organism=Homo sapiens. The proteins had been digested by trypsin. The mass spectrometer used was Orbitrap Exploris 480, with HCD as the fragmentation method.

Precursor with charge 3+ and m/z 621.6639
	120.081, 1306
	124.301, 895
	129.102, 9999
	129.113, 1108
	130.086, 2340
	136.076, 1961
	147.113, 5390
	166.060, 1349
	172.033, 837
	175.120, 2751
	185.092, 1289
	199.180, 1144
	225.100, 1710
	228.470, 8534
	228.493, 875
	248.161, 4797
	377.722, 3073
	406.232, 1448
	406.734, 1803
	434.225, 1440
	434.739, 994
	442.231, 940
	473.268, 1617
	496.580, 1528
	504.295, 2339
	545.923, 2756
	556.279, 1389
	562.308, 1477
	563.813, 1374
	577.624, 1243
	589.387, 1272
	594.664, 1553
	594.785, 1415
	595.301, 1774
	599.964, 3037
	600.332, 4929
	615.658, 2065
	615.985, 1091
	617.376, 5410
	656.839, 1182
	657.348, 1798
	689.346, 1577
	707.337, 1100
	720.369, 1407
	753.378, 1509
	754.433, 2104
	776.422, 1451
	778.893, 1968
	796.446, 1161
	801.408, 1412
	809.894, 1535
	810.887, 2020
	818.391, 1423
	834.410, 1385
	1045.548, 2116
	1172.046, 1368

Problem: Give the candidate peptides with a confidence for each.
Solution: RYLAIHGM(ox)ETLKGETK (almost certain, 99%)

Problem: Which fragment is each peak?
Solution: 129.102 y1-H2O, 129.113 a1, 130.086 y1-NH3, 136.076 imm. Y, 147.113 y1, 248.161 y2, 377.722 b6²⁺, 406.232 b7²⁺, 434.225 y4, 504.295 b4, 594.785 b10²⁺, 600.332 precursor-CH4SO³⁺, 615.658 precursor-H2O³⁺, 615.985 precursor-NH3³⁺, 617.376 b5, 754.433 b6, 1045.548 y10-CH4SO

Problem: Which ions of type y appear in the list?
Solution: y1, y2 and y4.

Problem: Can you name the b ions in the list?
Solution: b4, b5, b6, b7 and b10.

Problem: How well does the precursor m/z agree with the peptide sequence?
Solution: Calculated m/z 621.6646 implies an error of -1.2 ppm.

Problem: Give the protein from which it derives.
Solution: Zinc finger protein 346 (ZNF346, Q9UL40), residues 103 to 118.